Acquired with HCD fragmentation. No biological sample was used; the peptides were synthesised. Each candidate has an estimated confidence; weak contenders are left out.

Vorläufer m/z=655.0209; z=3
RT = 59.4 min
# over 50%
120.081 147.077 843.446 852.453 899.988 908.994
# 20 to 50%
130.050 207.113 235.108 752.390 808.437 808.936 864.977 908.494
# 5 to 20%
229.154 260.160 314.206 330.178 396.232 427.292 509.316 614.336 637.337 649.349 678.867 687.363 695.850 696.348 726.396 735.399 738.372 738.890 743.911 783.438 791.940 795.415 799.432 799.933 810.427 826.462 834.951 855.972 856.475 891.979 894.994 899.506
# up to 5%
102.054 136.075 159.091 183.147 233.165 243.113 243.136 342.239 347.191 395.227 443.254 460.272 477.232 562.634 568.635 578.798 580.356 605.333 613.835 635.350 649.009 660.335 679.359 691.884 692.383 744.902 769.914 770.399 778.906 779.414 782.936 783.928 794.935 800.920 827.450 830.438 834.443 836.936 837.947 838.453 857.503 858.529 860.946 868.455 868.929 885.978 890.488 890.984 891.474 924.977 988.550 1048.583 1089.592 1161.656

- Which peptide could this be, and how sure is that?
  FSIELFHTMGRALLSLQ
Confidence: secure

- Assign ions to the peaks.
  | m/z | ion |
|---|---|
| 147.077 | y1 |
| 843.446 | b15-H2O++ |
| 852.453 | b15++ |
| 899.988 | b16-H2O++ |
| 908.994 | b16++ |
| 120.081 | immonium F |
| 808.936 | b14++ |
| 864.977 | y15++ |
| 130.050 | y1-NH3 |
| 908.494 | y16++ |
| 207.113 | a2 |
| 752.390 | b13++ |
| 235.108 | b2 |
| 808.437 | y14++ |
| 735.399 | y13-NH3++ |
| 260.160 | y2 |
| 856.475 | y15-NH3++ |
| 799.933 | b14-H2O++ |
| 330.178 | b3-H2O |
| 649.349 | precursor-NH3+++ |
| 314.206 | int(LLS) |
| 743.911 | y13++ |
| 695.850 | b12++ |
| 687.363 | y12++ |
| 678.867 | y12-NH3++ |
| 855.972 | y15-H2O++ |
| 427.292 | int(LLSL) |
| 799.432 | y14-H2O++ |
| 460.272 | y4 |
| 347.191 | y3 |
| 477.232 | b4 |
| 660.335 | b11++ |
| 988.550 | y9 |
| 1089.592 | y10 |
| 243.136 | y2-NH3 |
| 605.333 | y11-NH3++ |
| 649.009 | precursor-H2O+++ |
| 102.054 | immonium E |
| 443.254 | y4-NH3 |
| 613.835 | y11++ |

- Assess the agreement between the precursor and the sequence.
  The deviation from the calculated m/z of 655.0205 is +0.6 ppm.

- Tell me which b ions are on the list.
  b2, b4, b11, b12, b13, b14, b15 and b16.